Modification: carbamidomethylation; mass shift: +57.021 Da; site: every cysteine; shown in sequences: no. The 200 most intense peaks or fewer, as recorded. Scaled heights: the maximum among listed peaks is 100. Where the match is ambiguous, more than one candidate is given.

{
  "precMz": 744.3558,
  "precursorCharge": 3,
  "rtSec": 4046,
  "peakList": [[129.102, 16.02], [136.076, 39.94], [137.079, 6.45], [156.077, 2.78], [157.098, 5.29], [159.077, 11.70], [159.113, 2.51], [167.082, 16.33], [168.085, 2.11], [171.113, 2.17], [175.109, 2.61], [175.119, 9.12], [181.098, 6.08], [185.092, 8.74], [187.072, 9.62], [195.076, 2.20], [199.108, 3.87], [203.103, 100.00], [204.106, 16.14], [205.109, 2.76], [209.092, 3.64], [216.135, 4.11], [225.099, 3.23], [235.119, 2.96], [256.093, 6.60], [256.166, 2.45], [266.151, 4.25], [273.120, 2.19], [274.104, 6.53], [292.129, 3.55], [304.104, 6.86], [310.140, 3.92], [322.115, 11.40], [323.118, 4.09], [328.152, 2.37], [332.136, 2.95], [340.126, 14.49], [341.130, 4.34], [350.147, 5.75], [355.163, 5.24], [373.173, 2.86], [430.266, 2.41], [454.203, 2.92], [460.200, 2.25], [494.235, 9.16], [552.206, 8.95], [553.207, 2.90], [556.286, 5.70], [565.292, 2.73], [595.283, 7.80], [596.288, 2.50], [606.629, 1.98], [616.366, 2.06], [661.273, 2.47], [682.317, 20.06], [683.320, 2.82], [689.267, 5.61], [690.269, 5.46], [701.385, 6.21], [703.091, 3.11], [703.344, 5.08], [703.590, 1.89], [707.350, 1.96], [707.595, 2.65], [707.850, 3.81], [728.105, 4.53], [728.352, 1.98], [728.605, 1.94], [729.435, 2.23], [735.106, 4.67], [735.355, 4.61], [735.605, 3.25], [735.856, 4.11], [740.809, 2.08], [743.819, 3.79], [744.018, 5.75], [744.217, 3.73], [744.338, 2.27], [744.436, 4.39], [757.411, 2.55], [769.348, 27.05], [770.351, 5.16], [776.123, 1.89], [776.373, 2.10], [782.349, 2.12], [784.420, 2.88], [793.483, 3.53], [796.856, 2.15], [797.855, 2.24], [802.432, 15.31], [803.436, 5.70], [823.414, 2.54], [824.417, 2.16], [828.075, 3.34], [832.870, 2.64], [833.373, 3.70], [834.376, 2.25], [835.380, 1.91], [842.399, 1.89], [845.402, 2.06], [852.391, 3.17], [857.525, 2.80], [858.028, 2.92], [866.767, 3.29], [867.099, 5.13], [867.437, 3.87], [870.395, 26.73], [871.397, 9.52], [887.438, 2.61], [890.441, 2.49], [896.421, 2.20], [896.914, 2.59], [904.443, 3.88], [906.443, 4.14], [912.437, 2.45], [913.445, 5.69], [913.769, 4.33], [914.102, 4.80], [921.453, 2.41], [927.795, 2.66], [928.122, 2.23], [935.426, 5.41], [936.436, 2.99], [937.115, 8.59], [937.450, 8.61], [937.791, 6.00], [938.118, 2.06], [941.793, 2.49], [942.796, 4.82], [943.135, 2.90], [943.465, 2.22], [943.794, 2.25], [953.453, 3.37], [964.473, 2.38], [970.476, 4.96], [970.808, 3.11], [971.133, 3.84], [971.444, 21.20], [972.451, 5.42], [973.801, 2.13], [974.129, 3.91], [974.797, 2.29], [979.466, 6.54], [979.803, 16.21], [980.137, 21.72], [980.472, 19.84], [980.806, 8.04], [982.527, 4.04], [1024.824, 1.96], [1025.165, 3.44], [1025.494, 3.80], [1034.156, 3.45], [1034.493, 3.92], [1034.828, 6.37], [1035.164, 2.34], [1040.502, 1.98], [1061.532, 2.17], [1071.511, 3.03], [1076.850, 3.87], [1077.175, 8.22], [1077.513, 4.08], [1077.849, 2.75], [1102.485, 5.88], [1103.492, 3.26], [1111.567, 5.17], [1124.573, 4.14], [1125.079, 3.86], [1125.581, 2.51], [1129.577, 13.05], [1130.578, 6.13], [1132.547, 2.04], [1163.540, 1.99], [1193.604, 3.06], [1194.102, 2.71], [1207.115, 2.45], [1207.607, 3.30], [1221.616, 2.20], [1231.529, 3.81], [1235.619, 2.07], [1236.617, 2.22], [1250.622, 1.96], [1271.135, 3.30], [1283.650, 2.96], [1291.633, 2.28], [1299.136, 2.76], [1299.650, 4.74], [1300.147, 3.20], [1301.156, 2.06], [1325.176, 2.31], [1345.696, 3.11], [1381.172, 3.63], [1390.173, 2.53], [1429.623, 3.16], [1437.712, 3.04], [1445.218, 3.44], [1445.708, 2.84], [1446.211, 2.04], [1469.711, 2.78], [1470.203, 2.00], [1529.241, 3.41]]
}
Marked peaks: y1+ 175.119 | y4+ 494.235 | y5+ 595.283 | y6+ 682.317 | y7+ 769.348 | y8+ 870.395 | y9+ 971.444 | y10+ 1102.485 | y11+ 1231.529 | y13+ 1429.623 | b2+ 187.072 | b3+ 274.104 | b4+ 373.173 | b5+ 460.200 | b7+ 701.385 | b8+ 802.432 | b11+ 1129.577 | b11++ 565.292 | y2-NH3+ 273.120 | y8-H2O+ 852.391 | y18-H2O++ 970.476 | b3-H2O+ 256.093 | b4-H2O+ 355.163 | b8-H2O+ 784.420 | b10-H2O+ 982.527 | b11-H2O+ 1111.567 | b11-H2O++ 556.286 | a2+ 159.077 | internal PTE-H2O 310.140 | internal PTE 328.152 | internal SKLT 430.266 | y5+ M+1 596.288 | y6+ M+1 683.320 | y7+ M+1 770.351 | b8+ M+1 803.436 | y8+ M+1 871.397 | y9+ M+1 972.451 | y10+ M+1 1103.492 | b11+ M+1 1130.578
Match: DASVSKLTPTEMTTSSTGFDR, 99%
Elemental formula: C92H151N25O37S; Intensity explained: 27%; Cleavages seen: 15 of 20; Taxon: Trichoplusia ni; Order not shown by the fragments: D1-A2, K6-L7, P9-T10, G18-D20

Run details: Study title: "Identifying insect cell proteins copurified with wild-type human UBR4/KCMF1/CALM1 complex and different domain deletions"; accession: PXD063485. Sample organism: Trichoplusia ni. The sample: strain: High Five cells; material: purified recombinant human UBR4/KCMF1/CALM1 complex with copurified insect proteins; extract: HisTrap affinity and size-exclusion purification. Peptides were produced with Asp-N as the protease. Spectra from Orbitrap Exploris 480, fragmentation method HCD.